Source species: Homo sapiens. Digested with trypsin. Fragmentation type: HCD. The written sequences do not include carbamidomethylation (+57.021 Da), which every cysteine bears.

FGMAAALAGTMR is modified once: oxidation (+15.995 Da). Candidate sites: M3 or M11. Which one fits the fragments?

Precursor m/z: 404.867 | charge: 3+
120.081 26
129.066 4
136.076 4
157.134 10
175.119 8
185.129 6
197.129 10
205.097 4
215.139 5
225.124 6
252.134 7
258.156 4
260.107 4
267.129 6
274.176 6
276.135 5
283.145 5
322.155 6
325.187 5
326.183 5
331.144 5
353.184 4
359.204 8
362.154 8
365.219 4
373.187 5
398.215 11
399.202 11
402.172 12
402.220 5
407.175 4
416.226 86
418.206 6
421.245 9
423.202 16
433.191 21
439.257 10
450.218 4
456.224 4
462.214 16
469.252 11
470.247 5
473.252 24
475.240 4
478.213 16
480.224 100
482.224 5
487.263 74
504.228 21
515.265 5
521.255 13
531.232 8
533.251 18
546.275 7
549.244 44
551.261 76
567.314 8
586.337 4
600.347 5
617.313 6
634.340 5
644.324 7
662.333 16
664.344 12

The modification must be on M11, not on M3, to fit y4 at 480.224, b6 at 549.244 and y5 at 551.261. The peptide is FGMAAALAGTM[Oxidation]R; the site is M11.

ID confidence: 99%
Annotated peaks:
| m/z | ion |
|---|---|
| 175.119 | y1 +R |
| 322.155 | y2 +M[Oxidation] |
| 423.202 | y3 +T |
| 480.224 | y4 +G |
| 551.261 | y5 +A |
| 276.135 | y5^2+ |
| 664.344 | y6 +L |
| 205.097 | b2 +FG |
| 407.175 | b4 +MA |
| 478.213 | b5 +A |
| 549.244 | b6 +A |
| 662.333 | b7 +L |
| 258.156 | y2-CH4SO |
| 359.204 | y3-CH4SO |
| 416.226 | y4-CH4SO |
| 462.214 | y4-H2O |
| 487.263 | y5-CH4SO |
| 533.251 | y5-H2O |
| 267.129 | y5-H2O^2+ |
| 600.347 | y6-CH4SO |
| 644.324 | b7-H2O |
| 450.218 | a5 |
| 521.255 | a6 |
| 634.340 | a7 |
| 129.066 | int AG |
| 157.134 | int AL-CO |
| 185.129 | int AL |
| 260.107 | int GMA |
| 331.144 | int GMAA |
| 120.081 | imm(F) |